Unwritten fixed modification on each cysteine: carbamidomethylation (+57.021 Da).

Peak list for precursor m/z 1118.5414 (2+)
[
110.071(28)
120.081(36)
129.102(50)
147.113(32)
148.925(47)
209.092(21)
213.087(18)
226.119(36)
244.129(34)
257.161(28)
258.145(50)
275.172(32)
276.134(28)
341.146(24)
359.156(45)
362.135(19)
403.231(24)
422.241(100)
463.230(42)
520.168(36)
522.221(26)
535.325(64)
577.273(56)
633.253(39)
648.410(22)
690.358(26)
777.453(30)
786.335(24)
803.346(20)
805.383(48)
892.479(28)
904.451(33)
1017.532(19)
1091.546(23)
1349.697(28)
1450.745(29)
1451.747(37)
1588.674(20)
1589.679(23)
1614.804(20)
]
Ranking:
1. DKN[Deamidated]YTYTGTDAIDEIIFQK - very high, 99%
Mods: deamidation on N3; Error: +4.4 ppm; Intensity explained: 61%; Backbone bonds with an ion: 12 of 18; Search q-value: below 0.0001; Residues the ladder does not order: D1-K2, T5-Y6, G8-I12
Explained peaks:
147.113  y1
275.172  y2
422.241  y3
535.325  y4
648.410  y5
777.453  y6
892.479  y7
1349.697  y12
1450.745  y13
244.129  b2
359.156  b3
522.221  b4
786.335  b6
1588.674  b14
129.102  y1-H2O
257.161  y2-H2O
258.145  y2-NH3
226.119  b2-H2O
341.146  b3-H2O
276.134  internal FQ
120.081  F immonium
1451.747  y13 isotope
1589.679  b14 isotope

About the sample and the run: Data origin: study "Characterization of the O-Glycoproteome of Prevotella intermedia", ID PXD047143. The sample analysed here came from Prevotella intermedia ATCC 25611 = DSM 20706. Recorded for this sample: strain: ATCC 25611. Digestion protease: trypsin. Instrument for these spectra: Orbitrap Fusion Lumos.